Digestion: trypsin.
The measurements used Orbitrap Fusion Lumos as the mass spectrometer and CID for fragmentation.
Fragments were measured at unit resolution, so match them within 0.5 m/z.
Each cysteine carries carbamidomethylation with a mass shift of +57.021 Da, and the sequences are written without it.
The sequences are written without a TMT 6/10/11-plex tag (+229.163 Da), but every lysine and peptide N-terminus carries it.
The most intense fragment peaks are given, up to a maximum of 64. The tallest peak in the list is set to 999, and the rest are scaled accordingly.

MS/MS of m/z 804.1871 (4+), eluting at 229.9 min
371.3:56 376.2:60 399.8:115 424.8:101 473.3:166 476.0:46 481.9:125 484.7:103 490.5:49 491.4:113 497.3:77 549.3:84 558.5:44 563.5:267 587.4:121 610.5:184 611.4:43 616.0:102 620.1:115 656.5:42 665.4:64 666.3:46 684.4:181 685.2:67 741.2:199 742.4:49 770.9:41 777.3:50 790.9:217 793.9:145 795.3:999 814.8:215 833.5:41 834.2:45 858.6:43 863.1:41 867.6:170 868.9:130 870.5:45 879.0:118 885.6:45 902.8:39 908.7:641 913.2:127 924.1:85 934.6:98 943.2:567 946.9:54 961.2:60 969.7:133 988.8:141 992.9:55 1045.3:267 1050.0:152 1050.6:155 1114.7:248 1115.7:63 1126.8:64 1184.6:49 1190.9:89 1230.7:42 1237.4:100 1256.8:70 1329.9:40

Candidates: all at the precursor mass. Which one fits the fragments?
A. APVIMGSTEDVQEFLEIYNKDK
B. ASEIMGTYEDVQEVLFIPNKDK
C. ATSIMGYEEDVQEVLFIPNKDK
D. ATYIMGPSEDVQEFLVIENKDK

(A)
Matched b and y ions per candidate: 23 for A, 6 for B, 7 for C and 6 for D.

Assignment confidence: 99%
Matched peaks:
376.2 → y1
424.8 → y3++
473.3 → y2-H2O
481.9 → y4++
491.4 → y2
497.3 → b3
563.5 → y5++
610.5 → b4
611.4 → b4 13C
616.0 → b10++
620.1 → y6++
665.4 → b11++
684.4 → y7++
741.2 → y8++ or b5
777.3 → y15+++
793.9 → b13++
814.8 → y9++
858.6 → b14-H2O++
867.6 → b14++ or b7-H2O
868.9 → y18+++
879.0 → y10++
885.6 → b7
924.1 → b15++
943.2 → y11++
988.8 → b16++
992.9 → y12++
1045.3 → b17++
1050.0 → y13++
1114.7 → y14++
1126.8 → b18++
1230.7 → b10
1237.4 → y17++